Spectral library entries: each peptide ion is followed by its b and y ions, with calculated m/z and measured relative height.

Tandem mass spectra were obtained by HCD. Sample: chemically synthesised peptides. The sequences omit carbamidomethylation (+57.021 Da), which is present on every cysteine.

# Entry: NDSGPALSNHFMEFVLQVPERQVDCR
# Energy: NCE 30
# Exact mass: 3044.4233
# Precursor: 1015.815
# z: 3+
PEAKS
[175.119,34] [y_1]
[230.077,136] [b_2]
[317.109,30] [b_3]
[335.150,999] [y_2]
[374.131,37] [b_4]
[417.206,37] [y_6^2+]
[530.254,28] [y_8^2+]
[655.305,46] [b_7]
[742.337,43] [b_8]
[823.428,39] [y_13^2+]
[887.949,42] [y_14^2+]
[953.469,103] [y_15^2+]
[1027.003,163] [y_16^2+]
[1095.533,137] [y_17^2+]
[1152.554,108] [y_18^2+]
[1196.070,278] [y_19^2+]
[1252.612,94] [y_20^2+]

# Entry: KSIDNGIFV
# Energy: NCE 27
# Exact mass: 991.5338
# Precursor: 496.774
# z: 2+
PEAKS
[118.086,268] [y_1]
[265.155,783] [y_2]
[279.648,6] [b_5^2+]
[308.158,20] [b_6^2+]
[329.218,15] [b_3]
[364.701,19] [b_7^2+]
[438.235,8] [b_8^2+]
[444.245,33] [b_4]
[558.288,15] [b_5]
[615.310,259] [b_6]
[728.394,999] [b_7]
[875.462,431] [b_8]

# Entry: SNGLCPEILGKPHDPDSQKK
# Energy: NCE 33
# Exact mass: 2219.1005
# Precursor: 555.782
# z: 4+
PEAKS
[147.113,308] [y_1]
[202.082,492] [b_2]
[259.104,410] [b_3]
[275.208,123] [y_2]
[351.693,318] [y_6^2+]
[372.188,97] [b_4]
[409.206,46] [y_7^2+]
[450.577,83] [y_12^3+]
[490.298,252] [y_4]
[526.262,542] [y_9^2+]
[532.218,87] [b_5]
[539.268,44] [b_15^3+]
[563.637,898] [y_15^3+]
[585.303,43] [b_11^2+]
[590.309,72] [y_10^2+]
[605.325,118] [y_5]
[616.981,999] [y_16^3+]
[618.820,612] [y_11^2+]
[675.362,849] [y_12^2+]
[702.378,761] [y_6]
[731.904,624] [y_13^2+]
[758.314,96] [b_7]
[796.426,181] [y_14^2+]
[817.405,164] [y_7]
[844.952,785] [y_15^2+]
[924.967,134] [y_16^2+]
[954.464,48] [y_8]
[1051.517,441] [y_9]
[1236.633,71] [y_11]

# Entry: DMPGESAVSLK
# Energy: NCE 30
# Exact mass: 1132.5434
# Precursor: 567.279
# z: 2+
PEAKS
[147.113,47] [y_1]
[247.075,38] [b_2]
[260.197,13] [y_2]
[347.229,36] [y_3]
[444.245,999] [y_9^2+]
[446.297,17] [y_4]
[509.766,6] [y_10^2+]
[517.334,17] [y_5]
[604.366,54] [y_6]
[733.409,47] [y_7]
[790.430,173] [y_8]
[887.483,272] [y_9]

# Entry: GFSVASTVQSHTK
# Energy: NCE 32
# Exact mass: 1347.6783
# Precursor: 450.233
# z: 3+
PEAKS
[147.113,101] [y_1]
[205.097,768] [b_2]
[248.160,311] [y_2]
[292.129,239] [b_3]
[300.659,44] [y_5^2+]
[350.193,100] [y_6^2+]
[385.219,342] [y_3]
[400.717,214] [y_7^2+]
[444.233,357] [y_8^2+]
[462.235,99] [b_5]
[472.251,674] [y_4]
[479.751,415] [y_9^2+]
[529.285,55] [y_10^2+]
[572.801,86] [y_11^2+]
[600.310,968] [y_5]
[699.378,635] [y_6]
[800.426,492] [y_7]
[887.458,715] [y_8]
[958.495,999] [y_9]

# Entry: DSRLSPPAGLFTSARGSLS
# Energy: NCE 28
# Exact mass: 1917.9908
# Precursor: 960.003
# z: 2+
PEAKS
[359.167,39] [b_3]
[472.251,17] [b_4]
[559.283,70] [b_5]
[680.865,79] [y_14^2+]
[778.913,48] [b_15^2+]
[824.426,14] [b_8]
[850.939,17] [b_17^2+]
[858.973,29] [y_17^2+]
[902.489,999] [y_18^2+]
[907.481,97] [b_18^2+]
[925.474,11] [y_9]
[994.532,16] [b_10]
[1360.722,30] [y_14]